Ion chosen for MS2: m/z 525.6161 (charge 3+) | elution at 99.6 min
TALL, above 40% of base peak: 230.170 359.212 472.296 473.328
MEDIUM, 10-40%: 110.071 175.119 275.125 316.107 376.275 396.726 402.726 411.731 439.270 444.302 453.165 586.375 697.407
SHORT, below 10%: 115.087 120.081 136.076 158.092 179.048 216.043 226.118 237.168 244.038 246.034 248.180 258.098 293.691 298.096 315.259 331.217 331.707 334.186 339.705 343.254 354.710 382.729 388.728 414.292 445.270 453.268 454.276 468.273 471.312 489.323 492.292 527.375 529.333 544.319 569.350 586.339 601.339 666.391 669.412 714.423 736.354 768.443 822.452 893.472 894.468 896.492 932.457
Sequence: [TMT6plex]-ELPQAAGLLHHC[Carbamidomethyl]
Conf.: 99%
Mods: a TMT 6/10/11-plex tag on the N-terminus and carbamidomethylation on C12; Formula: C66[13C]4H112N19[15N]O19S; Calculated monoisotopic mass: 1573.8238 Da; Matched intensity: 45%; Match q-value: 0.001
Fragment assignments: 179.048 [y1] | 316.107 [y2] | 453.165 [y3] | 736.354 [y6] | 359.212 [b1] | 472.296 [b2] | 569.350 [b3] | 697.407 [b4] | 768.443 [b5] | 298.096 [y2-H2O] | 822.452 [b6-NH3] | 331.217 [a1] | 444.302 [a2] | 669.412 [a4] | 110.071 [H immonium] | 230.170 [tag ion]

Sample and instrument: The sample under study is from Sus scrofa domesticus. The study compares lung proteomes of control pigs and pigs that breathed hydrogen sulfide, using this as a test case for MS2, SPS-MS3 and real-time-search MS3 acquisition of TMT-labelled peptides. All conditions are pooled in one TMT 11-plex, so each run holds a mix of control and H2S samples and differs only in acquisition method. The sample: material: lung tissue; tmt mix: control and hydrogen sulfide inhalation lung samples; fraction: fraction 4. Enzyme: trypsin. Fragmentation was carried out by HCD, with Orbitrap Fusion Lumos as the instrument.